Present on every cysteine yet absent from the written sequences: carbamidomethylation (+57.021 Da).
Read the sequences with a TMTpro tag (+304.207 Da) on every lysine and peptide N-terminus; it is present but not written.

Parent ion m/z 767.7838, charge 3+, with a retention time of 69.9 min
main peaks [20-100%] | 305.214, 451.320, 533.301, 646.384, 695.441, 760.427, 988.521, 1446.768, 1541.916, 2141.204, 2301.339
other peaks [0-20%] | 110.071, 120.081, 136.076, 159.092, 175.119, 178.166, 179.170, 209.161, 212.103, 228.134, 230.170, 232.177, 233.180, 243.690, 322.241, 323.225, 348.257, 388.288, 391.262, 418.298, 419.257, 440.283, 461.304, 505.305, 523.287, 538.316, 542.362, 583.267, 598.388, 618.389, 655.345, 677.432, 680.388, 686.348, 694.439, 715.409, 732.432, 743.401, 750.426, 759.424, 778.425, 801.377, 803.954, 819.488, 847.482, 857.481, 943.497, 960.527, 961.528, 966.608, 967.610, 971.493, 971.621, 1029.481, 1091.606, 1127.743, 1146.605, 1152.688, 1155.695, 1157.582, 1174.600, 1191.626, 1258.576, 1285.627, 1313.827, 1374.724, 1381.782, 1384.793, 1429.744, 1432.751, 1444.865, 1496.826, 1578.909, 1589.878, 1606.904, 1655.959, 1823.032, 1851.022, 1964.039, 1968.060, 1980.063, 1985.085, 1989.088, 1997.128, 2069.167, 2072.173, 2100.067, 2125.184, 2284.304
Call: NNLNPMWKPFK (confidence 99%)
Formula: C89[13C]21H172N20[15N]6O24S
Precursor error: +0.5 ppm
Backbone bonds with an ion: 10 of 10
Protein match: Copine 3 (Cpne3, D3ZLA3)
Taxon: Rattus norvegicus
Observed mass: 2300.330 Da
Annotation: 695.441 is y3 | 760.427 is b4 | 2301.339 is p | 533.301 is b2 | 1541.916 is y7 | 451.320 is y1 | 305.214 is cleaved tag | 646.384 is b3 | 988.521 is b6 | 1127.743 is y4 | 847.482 is internal PMWK | 803.954 is b8^2 | 618.389 is a3 | 1174.600 is b7 | 1313.827 is y5 | 419.257 is b1 | 732.432 is a4 | 1146.605 is a7 | 1578.909 is a8 | 120.081 is imm. F | 598.388 is y2 | 857.481 is b5 | 159.092 is imm. W | 743.401 is b4-17 | 1655.959 is y8 | 960.527 is a6 | 971.493 is b6-17 | 1589.878 is b8-17 | 505.305 is a2 | 1851.022 is b10 | 677.432 is y3-18 | 1606.904 is b8 | 1444.865 is y6 | 750.426 is internal MWK | 228.134 is internal NL | 1091.606 is internal PMWKPF | 212.103 is internal NP | 1157.582 is b7-17 | 1823.032 is a10 | 391.262 is a1

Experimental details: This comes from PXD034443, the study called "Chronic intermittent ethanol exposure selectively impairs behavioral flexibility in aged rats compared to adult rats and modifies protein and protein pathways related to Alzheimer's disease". This one is from Rattus norvegicus. Sample conditions: material: hippocampus; time: aged (70 weeks old at start); tmt mix: ethanol gavage and water gavage rats; fraction: 2. The digestion used trypsin. Instrument | Q Exactive HF.